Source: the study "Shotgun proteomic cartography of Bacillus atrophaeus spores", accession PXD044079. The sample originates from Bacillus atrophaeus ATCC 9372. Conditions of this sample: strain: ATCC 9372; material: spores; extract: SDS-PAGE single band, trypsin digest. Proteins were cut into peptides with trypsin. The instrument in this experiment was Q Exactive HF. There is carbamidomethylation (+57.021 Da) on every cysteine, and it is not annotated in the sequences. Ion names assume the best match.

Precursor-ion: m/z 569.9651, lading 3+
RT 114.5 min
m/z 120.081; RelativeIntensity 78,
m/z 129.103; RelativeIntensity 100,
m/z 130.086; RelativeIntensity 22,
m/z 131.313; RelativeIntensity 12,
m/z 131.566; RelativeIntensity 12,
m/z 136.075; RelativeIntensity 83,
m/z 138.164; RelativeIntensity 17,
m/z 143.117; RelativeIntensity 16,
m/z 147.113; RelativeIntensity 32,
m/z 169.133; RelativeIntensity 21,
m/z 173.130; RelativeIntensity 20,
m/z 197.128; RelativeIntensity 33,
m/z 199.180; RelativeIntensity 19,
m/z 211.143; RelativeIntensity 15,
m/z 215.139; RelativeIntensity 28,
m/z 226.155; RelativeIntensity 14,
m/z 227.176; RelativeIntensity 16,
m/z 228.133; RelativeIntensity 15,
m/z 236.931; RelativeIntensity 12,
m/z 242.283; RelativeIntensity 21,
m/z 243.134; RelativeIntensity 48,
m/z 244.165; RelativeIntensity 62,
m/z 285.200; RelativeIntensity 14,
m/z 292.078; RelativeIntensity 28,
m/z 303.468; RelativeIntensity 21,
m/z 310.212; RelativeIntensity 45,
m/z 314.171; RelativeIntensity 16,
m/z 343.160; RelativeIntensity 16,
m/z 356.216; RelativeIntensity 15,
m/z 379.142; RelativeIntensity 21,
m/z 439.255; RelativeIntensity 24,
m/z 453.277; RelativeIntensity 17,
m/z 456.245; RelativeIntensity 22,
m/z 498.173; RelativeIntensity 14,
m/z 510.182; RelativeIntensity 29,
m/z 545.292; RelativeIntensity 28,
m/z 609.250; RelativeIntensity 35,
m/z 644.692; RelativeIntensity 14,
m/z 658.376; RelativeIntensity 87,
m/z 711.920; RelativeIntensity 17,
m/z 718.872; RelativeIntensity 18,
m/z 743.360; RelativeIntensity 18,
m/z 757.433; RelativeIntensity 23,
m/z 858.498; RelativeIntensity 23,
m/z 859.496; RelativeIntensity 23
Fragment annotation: 120.08 -> Imm-F; 129.10 -> y1-H2O; 130.09 -> y1-NH3; 147.11 -> y1; 226.16 -> y2-H2O; 244.17 -> y2; 292.08 -> b2; 379.14 -> int CFA; 510.18 -> b4; 545.29 -> y5; 609.25 -> b5; 658.38 -> y6; 858.50 -> y8; 859.50 -> y8 M+1
Candidates, best first: {"MCFAVLQTVIETAPK": "99%"}
PTMs: only the fixed ones; Molecular formula: C76H126N18O22S2; Theoretical neutral mass: 1706.8736 Da; Bonds covered: 8 of 14; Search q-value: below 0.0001; From protein: YugK (BATR1942_13525, A0ABM5M0D3); Residues the ladder does not order: M1-C2, F3-A4, L6-Q7, T8-V9, E11-A13